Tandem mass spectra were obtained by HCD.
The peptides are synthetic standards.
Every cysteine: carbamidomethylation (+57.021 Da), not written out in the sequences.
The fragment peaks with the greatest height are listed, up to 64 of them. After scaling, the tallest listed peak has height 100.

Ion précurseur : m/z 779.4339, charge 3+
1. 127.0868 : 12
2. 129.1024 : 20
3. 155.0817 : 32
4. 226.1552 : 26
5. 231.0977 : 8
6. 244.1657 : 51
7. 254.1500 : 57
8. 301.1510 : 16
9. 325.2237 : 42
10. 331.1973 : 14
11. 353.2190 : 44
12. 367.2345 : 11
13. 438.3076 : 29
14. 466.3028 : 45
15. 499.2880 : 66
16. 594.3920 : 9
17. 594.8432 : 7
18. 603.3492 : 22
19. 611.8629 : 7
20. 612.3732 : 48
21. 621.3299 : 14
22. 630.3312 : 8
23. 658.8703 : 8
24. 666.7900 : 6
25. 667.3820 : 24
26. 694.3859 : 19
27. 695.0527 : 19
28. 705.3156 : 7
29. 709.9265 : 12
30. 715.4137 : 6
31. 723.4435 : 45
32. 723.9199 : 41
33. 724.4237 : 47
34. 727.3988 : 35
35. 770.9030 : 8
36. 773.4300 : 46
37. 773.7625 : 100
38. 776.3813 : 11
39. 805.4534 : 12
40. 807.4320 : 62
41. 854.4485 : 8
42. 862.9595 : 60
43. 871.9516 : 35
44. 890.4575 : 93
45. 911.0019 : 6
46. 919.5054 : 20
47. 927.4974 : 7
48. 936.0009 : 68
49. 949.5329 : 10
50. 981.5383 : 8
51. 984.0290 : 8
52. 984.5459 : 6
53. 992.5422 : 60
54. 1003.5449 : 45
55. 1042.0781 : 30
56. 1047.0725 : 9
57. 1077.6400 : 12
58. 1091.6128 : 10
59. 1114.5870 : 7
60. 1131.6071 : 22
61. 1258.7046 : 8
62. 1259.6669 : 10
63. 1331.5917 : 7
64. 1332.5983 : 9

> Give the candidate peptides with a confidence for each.
GPVVLKEPEKQQLYDIPASPK (99%)

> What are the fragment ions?
244.1657	y2 +PK
331.1973	y3 +S
499.2880	y5 +PA
612.3732	y6 +I
727.3988	y7 +D
890.4575	y8 +Y
1003.5449	y9 +L
1131.6071	y10 +Q
1259.6669	y11 +Q
630.3312	y11 2+
694.3859	y12 2+ +K
807.4320	y14 2+ +PE
871.9516	y15 2+ +E
936.0009	y16 2+ +K
992.5422	y17 2+ +L
1042.0781	y18 2+ +V
695.0527	y18 3+
1091.6128	y19 2+ +V
155.0817	b2 +GP
254.1500	b3 +V
353.2190	b4 +V
466.3028	b5 +L
594.3920	b6 +K
723.4435	b7 +E
949.5329	b9 +PE
1077.6400	b10 +K
603.3492	b11 2+ +Q
667.3820	b12 2+ +Q
723.9199	b13 2+ +L
805.4534	b14 2+ +Y
862.9595	b15 2+ +D
919.5054	b16 2+ +I
1047.0725	b19 2+ +PAS
129.1024	y1-H2O
1114.5870	y10-NH3
621.3299	y11-H2O 2+
927.4974	y16-NH3 2+
984.0290	y17-NH3 2+
594.8432	b11-NH3 2+
658.8703	b12-NH3 2+
715.4137	b13-NH3 2+
854.4485	b15-NH3 2+
911.0019	b16-NH3 2+
127.0868	a2
226.1552	a3
325.2237	a4
438.3076	a5
773.4300	precursor-H2O 3+
773.7625	precursor-NH3 3+
724.4237	b13 2+ 13C